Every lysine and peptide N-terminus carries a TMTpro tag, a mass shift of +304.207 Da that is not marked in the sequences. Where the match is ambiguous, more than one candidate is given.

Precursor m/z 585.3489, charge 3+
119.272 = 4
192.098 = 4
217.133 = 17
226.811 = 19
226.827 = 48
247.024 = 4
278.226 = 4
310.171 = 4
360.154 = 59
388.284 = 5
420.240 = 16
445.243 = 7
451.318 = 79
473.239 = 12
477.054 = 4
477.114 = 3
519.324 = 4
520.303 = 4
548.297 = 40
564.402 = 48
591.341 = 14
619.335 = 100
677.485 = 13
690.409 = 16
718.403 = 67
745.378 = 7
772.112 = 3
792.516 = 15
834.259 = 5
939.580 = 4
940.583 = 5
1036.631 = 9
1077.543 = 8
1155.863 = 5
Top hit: DQAVPFDLIK
Estimated probability: 0.99
Calculated mass: 1753.0271 Da; Mass error: -1.3 ppm; Share of listed intensity explained: 77%; Backbone bonds with an ion: 9 of 9; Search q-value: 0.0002; Source protein: Peptidyl-dipeptidase (dcp, Q6MII6); Protein's organism: Bdellovibrio bacteriovorus
Marked peaks: int. PFD at 360.154; b1 at 420.240; y1 at 451.318; int. PFDL at 473.239; a2 at 520.303; b2 at 548.297; y2 at 564.402; a3 at 591.341; b3 at 619.335; y3 at 677.485; a4 at 690.409; b4 at 718.403; y4 at 792.516; y5 at 939.580; y6 at 1036.631; b7 at 1077.543

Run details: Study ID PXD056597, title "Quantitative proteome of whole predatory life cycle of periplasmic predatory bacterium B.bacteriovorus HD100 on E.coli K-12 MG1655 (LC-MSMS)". Species: Bdellovibrio bacteriovorus HD100. Experimental condition: strain: HD100 and K-12 MG1655; material: cell pellet; genotype: wild type; medium: Ca/HEPES buffer. Protein digestion was performed with trypsin. Instrument | Orbitrap Fusion Lumos.